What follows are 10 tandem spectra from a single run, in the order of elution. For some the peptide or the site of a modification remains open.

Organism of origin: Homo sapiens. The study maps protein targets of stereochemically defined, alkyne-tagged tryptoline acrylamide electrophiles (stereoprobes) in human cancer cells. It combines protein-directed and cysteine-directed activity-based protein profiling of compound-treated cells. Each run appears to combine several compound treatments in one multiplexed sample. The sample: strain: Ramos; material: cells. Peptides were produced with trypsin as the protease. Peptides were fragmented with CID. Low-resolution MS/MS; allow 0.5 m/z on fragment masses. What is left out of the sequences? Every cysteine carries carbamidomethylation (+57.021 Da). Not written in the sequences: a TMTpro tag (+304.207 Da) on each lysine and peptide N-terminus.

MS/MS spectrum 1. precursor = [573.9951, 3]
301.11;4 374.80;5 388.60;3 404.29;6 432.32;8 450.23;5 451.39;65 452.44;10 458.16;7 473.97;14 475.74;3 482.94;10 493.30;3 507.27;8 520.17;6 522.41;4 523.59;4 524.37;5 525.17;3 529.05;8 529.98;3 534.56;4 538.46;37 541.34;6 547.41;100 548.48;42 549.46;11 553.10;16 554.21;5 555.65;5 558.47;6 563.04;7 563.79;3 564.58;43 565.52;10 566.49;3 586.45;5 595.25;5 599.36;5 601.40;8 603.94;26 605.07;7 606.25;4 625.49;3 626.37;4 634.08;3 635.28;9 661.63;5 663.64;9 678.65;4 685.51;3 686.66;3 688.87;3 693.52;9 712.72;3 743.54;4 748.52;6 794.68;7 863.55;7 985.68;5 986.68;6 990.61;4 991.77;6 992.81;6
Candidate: M[Oxidation]PNASFSTLK
How sure: 0.30
Assignments: y1 (451.39), y2 (564.58), y2 isotope (565.52), y8²⁺ (586.45), y9²⁺ or b9²⁺ (635.28), b3 (663.64), y6 (986.68)

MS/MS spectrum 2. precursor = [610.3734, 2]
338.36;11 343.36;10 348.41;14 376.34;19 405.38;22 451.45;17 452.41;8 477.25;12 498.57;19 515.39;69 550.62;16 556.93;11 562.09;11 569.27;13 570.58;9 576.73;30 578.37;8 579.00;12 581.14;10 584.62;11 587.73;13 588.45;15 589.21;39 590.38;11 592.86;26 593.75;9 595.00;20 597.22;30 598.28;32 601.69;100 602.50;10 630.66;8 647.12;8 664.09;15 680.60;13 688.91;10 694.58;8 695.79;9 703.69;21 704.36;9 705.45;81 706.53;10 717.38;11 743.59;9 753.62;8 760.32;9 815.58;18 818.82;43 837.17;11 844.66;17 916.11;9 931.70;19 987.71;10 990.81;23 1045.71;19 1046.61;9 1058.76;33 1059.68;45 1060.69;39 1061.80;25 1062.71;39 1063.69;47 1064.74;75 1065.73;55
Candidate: VVDLLSNR
How sure: 0.55
Assignments: y3 or a1 (376.34), precursor-H2O²⁺ (601.69), y6 (717.38), b5 (844.66), b6 (931.70), b7 (1045.71), b7 isotope (1046.61)

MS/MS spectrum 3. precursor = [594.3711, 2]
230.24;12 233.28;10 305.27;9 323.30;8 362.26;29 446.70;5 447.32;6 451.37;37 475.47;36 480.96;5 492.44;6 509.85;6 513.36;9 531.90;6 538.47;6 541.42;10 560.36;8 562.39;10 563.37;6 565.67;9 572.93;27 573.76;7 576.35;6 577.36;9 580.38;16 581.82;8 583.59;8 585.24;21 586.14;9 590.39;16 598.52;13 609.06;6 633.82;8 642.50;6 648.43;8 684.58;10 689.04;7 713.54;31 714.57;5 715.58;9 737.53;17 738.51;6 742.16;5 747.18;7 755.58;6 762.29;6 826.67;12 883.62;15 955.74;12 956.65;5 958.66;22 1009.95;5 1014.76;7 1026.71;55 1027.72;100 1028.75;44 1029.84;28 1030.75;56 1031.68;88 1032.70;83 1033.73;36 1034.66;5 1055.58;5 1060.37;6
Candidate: unassigned

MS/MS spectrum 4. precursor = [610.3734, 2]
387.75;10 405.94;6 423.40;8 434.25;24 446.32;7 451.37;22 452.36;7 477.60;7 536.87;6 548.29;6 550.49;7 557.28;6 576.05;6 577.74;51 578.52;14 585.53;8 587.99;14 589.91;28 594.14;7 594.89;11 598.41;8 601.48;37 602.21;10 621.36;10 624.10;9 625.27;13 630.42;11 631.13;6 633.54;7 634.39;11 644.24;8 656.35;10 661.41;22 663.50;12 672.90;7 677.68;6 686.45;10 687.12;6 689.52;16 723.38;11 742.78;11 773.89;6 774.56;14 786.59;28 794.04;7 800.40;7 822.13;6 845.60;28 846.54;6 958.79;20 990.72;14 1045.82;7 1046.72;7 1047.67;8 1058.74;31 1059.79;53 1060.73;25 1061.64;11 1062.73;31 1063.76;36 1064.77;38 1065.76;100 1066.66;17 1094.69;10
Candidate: ELNLAISR
How sure: 0.75
Assignments: b1 (434.25), y4 (446.32), precursor-H2O²⁺ (601.48), a3 (633.54), b3 (661.41), b4 (774.56), y7 (786.59), b5 (845.60), b5 isotope (846.54), b6 (958.79), b7 (1045.82)

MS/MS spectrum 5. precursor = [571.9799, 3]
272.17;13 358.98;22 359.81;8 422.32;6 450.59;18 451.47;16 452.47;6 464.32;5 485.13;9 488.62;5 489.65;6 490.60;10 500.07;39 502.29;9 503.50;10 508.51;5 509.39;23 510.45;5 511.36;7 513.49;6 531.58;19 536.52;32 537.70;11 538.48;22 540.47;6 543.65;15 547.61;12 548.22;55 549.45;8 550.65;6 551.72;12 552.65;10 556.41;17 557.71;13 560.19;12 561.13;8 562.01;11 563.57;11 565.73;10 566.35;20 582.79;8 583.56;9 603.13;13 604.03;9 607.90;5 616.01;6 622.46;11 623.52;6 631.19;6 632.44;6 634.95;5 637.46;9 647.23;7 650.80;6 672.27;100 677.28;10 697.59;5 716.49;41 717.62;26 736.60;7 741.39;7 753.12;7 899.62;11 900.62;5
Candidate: not identified

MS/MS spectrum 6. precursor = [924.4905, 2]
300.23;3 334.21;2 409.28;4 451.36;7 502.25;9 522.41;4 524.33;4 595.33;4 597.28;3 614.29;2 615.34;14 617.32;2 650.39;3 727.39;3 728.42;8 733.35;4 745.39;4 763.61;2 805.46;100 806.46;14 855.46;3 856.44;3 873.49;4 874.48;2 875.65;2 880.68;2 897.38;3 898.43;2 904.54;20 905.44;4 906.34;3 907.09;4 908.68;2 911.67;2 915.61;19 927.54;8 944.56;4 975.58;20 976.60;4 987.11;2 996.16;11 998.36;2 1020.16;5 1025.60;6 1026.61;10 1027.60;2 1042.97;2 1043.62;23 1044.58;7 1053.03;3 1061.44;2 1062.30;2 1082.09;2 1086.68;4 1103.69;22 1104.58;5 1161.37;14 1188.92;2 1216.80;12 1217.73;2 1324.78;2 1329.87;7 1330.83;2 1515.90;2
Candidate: unidentified

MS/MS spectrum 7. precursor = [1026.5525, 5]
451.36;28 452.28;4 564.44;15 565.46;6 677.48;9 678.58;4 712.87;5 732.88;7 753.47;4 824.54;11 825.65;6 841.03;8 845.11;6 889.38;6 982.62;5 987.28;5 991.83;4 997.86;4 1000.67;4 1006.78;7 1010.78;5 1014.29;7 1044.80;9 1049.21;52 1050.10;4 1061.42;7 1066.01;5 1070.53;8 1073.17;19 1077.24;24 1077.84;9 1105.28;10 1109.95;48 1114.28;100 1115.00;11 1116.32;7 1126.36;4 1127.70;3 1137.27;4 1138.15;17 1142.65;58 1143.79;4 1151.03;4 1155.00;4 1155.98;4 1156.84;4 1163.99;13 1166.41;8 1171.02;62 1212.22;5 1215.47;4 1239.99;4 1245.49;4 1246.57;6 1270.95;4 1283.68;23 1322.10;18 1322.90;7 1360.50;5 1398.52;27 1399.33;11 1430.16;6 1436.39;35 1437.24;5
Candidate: no confident match

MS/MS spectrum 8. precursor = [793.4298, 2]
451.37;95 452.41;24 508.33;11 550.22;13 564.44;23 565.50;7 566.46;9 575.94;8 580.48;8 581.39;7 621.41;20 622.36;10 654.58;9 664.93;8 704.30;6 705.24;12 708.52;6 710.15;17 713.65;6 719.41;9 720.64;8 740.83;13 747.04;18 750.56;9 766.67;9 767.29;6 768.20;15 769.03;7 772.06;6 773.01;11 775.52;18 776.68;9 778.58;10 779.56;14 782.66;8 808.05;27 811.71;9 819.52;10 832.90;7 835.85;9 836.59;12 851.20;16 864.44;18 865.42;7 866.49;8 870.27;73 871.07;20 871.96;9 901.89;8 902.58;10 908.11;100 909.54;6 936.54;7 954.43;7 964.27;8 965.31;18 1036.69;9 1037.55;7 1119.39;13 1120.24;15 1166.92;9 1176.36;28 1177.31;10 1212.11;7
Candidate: DRDSGENGK
How sure: 0.70
Assignments: y1 (451.37), y1 isotope (452.41), y2 (508.33), b4 (778.58), a6 (936.54), b6 (964.27)

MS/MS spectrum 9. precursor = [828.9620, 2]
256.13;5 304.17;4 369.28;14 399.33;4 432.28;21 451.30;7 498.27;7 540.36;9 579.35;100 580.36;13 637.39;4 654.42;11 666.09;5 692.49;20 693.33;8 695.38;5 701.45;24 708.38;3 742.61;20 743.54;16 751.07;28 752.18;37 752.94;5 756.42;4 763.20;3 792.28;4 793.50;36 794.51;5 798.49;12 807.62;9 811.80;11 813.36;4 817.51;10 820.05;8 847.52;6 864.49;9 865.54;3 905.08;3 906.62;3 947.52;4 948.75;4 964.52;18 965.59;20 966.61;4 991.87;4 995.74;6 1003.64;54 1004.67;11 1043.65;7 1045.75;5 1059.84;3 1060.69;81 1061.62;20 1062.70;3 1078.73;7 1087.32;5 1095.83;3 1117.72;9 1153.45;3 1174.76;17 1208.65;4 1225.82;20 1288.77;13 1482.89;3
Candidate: unidentified

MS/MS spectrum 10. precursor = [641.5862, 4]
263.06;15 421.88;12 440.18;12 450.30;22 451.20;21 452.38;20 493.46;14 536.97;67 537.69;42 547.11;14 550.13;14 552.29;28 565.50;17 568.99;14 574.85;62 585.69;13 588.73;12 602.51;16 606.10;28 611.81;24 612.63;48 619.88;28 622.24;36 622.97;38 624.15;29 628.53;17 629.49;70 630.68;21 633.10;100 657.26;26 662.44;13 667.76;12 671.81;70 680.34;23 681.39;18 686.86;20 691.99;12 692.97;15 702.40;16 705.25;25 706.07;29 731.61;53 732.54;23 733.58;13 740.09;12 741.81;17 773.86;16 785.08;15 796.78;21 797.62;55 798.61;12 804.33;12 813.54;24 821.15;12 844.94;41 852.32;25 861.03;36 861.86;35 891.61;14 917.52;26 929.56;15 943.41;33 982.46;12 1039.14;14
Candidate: not identified